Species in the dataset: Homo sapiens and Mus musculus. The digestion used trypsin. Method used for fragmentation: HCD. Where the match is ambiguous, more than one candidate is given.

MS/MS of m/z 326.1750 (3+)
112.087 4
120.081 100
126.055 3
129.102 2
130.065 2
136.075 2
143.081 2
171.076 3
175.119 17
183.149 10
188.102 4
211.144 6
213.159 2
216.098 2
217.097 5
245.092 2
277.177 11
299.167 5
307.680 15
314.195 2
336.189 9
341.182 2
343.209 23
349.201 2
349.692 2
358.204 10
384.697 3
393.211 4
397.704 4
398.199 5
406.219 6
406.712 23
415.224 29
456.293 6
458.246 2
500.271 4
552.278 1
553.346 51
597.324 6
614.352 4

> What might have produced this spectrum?
FNTPWRR
Certainty: 0.99

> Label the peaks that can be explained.
120.081 is immonium F, 415.224 is y6++, 406.712 is y6-NH3++, 175.119 is y1, 307.680 is y4++, 358.204 is y5++, 597.324 is y4-NH3, 406.219 is y6-H2O++, 299.167 is y4-NH3++, 614.352 is y4, 188.102 is int. NT-CO, 500.271 is y3-NH3, 112.087 is immonium R-NH3, 216.098 is int. NT, 349.201 is y5-H2O++, 349.692 is y5-NH3++, 314.195 is y2-NH3, 245.092 is b2-NH3

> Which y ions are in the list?
y1, y4, y5 and y6.